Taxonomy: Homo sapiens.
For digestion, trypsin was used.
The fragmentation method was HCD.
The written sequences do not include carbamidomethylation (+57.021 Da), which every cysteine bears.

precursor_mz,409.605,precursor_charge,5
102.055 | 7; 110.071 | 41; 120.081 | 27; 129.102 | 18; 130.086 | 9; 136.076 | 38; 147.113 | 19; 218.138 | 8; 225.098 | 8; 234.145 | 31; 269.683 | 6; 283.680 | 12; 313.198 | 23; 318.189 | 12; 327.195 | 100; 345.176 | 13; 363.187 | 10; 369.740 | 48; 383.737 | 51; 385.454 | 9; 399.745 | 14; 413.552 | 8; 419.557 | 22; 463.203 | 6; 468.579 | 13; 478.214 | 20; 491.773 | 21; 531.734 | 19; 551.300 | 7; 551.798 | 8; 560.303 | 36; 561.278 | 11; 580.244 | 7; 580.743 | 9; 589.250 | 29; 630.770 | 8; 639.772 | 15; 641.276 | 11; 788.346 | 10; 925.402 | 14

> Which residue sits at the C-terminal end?
The residue is lysine (K).

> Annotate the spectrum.
mz,ion
147.11,y1 +K
234.15,y2 +S
363.19,y3 +E
478.21,y4 +D
641.28,y5 +Y
788.35,y6 +F
925.40,y7 +H
463.20,y7^2
531.73,y8^2 +H
589.25,y9^2 +N(deam)
639.77,y10^2 +T
283.68,b5^2
327.20,b6^2 +S
383.74,b7^2 +L
491.77,b9^2 +TN(deam)
560.30,b10^2 +H
419.56,b11^3 +H
468.58,b12^3 +F
561.28,b14^3 +YD
129.10,y1-H2O
130.09,y1-NH3
345.18,y3-H2O
580.24,y9-H2O^2
630.77,y10-H2O^2
318.19,b6-H2O^2
551.30,b10-H2O^2
313.20,int. RGV
102.06,E immonium
110.07,H immonium
120.08,F immonium
136.08,Y immonium
551.80,b10-H2O^2 isotope
580.74,y9-H2O^2 isotope

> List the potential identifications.
RPRGVSLTN(deam)HHFYDESK
How sure: very strong

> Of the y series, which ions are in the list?
y1, y2, y3, y4, y5, y6, y7, y8, y9 and y10.